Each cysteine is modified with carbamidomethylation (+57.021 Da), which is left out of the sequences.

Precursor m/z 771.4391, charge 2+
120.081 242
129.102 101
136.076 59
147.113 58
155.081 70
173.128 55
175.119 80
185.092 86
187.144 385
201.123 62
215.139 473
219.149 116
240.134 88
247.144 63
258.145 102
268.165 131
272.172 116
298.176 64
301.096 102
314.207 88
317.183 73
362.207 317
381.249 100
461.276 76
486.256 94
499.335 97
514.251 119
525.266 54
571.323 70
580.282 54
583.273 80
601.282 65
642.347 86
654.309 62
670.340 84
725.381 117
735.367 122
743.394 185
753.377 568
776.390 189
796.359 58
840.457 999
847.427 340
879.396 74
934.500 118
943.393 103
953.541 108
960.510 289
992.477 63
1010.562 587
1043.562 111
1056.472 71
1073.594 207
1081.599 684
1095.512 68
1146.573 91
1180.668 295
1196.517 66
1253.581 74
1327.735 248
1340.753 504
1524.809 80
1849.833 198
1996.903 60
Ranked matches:
* TLFVAGLPEDVKPR - 99%
PTMs: none | Formula: C71H116N18O20 | Monoisotopic mass: 1540.8613 Da | Intensity explained: 48% | Bonds covered: 9 of 13 | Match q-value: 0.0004 | Observed mass: 1540.864 Da | Order taken from the database: T1-L2, P8-D10, V11-K12
Ion assignments:
- imm(F), 120.081
- y_1, 175.119
- a_2, 187.144
- b_2, 215.139
- FV-CO internal, 219.149
- FV internal, 247.144
- GLP internal, 268.165
- y_2, 272.172
- b_3, 362.207
- b_4, 461.276
- y_4, 499.335
- b_6-H2O, 571.323
- y_7, 840.457
- y_8, 953.541
- y_9, 1010.562
- y_10, 1081.599
- y_11, 1180.668
- y_12, 1327.735

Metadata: The analysed material came from Nicotiana benthamiana. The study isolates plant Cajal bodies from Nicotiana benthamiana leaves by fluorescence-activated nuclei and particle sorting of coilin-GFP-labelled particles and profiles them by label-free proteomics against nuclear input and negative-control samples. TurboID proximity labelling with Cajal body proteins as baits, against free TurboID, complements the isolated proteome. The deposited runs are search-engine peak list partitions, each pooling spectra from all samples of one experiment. Recorded for this sample: material: leaf nuclear fractions and isolated Cajal bodies; extract: fluorescence-activated sorted nuclei and particles, crosslink reversed; method: label-free, Orbitrap Exploris 480, top20 HCD; pooled peak list. Peptides were generated by digestion with trypsin. The peak lists were processed by MaxQuant, which moves fragments of known charge to their 1+ m/z.